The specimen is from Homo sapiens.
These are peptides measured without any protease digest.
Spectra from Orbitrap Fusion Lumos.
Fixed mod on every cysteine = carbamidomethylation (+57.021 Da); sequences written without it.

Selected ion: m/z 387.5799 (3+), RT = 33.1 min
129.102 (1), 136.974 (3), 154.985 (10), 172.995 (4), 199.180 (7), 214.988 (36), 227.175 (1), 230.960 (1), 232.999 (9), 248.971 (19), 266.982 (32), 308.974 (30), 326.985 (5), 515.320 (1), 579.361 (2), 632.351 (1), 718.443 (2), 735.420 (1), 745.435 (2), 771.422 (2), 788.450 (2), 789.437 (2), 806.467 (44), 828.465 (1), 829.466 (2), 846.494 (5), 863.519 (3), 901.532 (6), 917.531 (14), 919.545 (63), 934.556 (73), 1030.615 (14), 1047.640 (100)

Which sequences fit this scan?
  ILAQRYLRK	99%

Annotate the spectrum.
129.102 = y1-H2O, 199.180 = a2, 227.175 = b2, 579.361 = y4, 745.435 = b6, 846.494 = y6-NH3, 863.519 = y6, 917.531 = y7-NH3, 934.556 = y7, 1030.615 = y8-NH3, 1047.640 = y8